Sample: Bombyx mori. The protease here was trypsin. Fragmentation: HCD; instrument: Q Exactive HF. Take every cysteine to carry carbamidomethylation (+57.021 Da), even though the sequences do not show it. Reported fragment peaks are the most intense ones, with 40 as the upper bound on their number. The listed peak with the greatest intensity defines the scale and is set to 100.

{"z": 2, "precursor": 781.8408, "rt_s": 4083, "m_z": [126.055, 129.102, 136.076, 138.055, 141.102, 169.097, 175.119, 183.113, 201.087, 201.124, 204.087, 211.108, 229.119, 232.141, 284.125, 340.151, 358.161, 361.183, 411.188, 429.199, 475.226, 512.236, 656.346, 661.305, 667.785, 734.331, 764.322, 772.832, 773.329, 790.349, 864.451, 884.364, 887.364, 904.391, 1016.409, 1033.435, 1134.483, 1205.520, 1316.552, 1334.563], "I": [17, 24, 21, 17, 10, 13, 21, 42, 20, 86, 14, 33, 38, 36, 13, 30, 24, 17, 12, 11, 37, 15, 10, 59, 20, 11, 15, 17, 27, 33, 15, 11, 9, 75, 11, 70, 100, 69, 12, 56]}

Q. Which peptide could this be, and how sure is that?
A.
#1 EVEATENEWNEGR [very high, 99%]

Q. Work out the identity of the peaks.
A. 175.12 is y1; 201.09 is internal EA; 201.12 is a2; 211.11 is b2-H2O; 229.12 is b2; 232.14 is y2; 340.15 is b3-H2O; 358.16 is b3; 361.18 is y3; 411.19 is b4-H2O; 429.20 is b4; 475.23 is y4; 512.24 is b5-H2O; 661.31 is y5; 667.79 is y11++; 772.83 is precursor-H2O++; 773.33 is b7; 790.35 is y6; 884.36 is b8-H2O; 887.36 is y7-NH3; 904.39 is y7; 1016.41 is y8-NH3; 1033.44 is y8; 1134.48 is y9; 1205.52 is y10; 1316.55 is y11-H2O; 1334.56 is y11

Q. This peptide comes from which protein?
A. ATP synthase subunit b (Q2F5T4), residues 121 to 133.

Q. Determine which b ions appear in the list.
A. b2, b3, b4 and b7.

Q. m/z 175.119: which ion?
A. Ion y1 is the peak at m/z 175.119: the last residue (R), charge 1+.